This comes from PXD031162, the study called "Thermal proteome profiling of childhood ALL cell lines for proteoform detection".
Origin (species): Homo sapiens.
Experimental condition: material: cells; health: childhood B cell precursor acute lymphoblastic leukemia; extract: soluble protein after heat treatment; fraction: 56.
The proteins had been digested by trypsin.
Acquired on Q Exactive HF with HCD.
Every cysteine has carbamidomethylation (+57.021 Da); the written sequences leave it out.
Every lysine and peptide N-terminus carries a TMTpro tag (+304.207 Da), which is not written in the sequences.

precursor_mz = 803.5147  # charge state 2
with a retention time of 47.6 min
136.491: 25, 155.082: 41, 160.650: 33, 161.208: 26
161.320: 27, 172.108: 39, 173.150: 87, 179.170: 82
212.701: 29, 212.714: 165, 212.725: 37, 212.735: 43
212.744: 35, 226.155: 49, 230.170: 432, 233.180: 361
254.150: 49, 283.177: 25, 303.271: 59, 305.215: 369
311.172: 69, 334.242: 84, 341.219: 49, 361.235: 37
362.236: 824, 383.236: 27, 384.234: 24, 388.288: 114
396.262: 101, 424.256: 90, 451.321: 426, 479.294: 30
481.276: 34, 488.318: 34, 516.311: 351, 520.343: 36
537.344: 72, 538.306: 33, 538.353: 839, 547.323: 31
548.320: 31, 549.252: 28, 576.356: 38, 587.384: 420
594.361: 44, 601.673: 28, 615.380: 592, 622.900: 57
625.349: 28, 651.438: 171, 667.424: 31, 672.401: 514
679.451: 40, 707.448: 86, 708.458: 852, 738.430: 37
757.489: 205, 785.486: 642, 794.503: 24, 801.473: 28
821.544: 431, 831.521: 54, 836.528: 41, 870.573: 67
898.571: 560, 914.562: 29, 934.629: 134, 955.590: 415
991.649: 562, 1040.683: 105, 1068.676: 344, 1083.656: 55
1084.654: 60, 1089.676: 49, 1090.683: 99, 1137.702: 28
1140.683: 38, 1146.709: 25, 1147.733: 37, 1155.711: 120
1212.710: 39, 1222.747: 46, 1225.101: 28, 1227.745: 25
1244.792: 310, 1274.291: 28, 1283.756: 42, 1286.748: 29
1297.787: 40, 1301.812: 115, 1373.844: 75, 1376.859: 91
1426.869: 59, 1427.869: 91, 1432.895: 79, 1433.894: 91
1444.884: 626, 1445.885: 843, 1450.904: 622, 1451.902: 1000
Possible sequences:
1. GPGVGLLGISK: 0.99
Modified residues: only the fixed ones
Elemental formula: C61[13C]14H130N14[15N]4O19
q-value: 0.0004
Residues whose order the peaks leave open: none
Ions assigned: int PG (155.082); int PGV (254.150); tag ion (305.215); int PGVG (311.172); a1 (334.242); int GLLG (341.219); b1 (362.236); int PGVGL (424.256); y1 (451.321); a3 (488.318); b3 (516.311); y2-H2O (520.343); y8-NH3^2 (537.344); y2 (538.353); a4 (587.384); b4 (615.380); y10^2 (622.900); y3 (651.438); b5 (672.401); y4 (708.458); a6 (757.489); b6 (785.486); parent-H2O^2 (794.503); y5 (821.544); a7 (870.573); b7 (898.571); y6 (934.629); b8 (955.590); y7 (991.649); a9 (1040.683); b9 (1068.676); b10-H2O (1137.702); y9 (1147.733); b10 (1155.711); y10 (1244.792)